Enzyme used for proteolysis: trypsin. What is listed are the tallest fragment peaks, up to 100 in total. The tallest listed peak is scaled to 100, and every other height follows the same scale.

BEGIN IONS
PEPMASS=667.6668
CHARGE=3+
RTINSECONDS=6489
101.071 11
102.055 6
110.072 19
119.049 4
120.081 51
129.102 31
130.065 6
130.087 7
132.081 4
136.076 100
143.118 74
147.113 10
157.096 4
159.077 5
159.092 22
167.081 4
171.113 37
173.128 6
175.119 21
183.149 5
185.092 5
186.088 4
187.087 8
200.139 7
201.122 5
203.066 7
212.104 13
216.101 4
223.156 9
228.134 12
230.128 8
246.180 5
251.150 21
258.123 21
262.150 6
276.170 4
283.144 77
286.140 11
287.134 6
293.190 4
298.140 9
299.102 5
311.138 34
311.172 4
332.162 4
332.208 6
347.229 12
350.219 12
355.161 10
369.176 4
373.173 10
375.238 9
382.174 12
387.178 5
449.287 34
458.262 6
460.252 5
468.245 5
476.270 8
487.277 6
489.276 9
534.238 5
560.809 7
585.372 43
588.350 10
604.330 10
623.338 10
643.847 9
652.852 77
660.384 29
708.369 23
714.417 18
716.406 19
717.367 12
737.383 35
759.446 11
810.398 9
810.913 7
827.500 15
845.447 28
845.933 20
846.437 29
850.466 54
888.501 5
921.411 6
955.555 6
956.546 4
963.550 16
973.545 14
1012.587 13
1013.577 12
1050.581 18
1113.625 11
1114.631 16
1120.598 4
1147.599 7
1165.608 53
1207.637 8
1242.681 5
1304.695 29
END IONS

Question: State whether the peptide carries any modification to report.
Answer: No, there is none to report.

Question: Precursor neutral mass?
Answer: A neutral mass of 1999.979 Da follows from (m/z − 1.00728) × 3.

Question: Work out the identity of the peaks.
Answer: 175.12 [y1], 375.24 [y3], 489.28 [y4], 588.35 [y5], 716.41 [y6], 845.45 [y7], 973.55 [y8], 487.28 [y8^2], 1120.60 [y9], 560.81 [y9^2], 1207.64 [y10], 604.33 [y10^2], 1304.70 [y11], 652.85 [y11^2], 717.37 [y12^2], 810.40 [y13^2], 845.93 [y14^2], 311.14 [b2], 382.17 [b3], 643.85 [y11-H2O^2], 708.37 [y12-H2O^2], 283.14 [a2], 332.16 [internal-PSF], 460.25 [internal-PSFK], 534.24 [internal-FAWE], 101.07 [Imm-Q], 102.06 [Imm-E], 120.08 [Imm-F], 136.08 [Imm-Y], 159.09 [Imm-W], 846.44 [y14^2 13C]

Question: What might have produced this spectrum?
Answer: YFAWEPSFKEQVNSIR
How sure: 99%
Alternatives: nothing close
Probable co-eluting peptide: HLVVPNVQTGQLEPLLSR, charge 3, m/z 667.38; its peaks: 251.15 [b2], 262.15 [y2], 350.22 [b3], 449.29 [b4], 585.37 [y5], 660.38 [b6], 714.42 [y6], 759.45 [b7], 827.50 [y7], 955.56 [y8], 1113.63 [y10]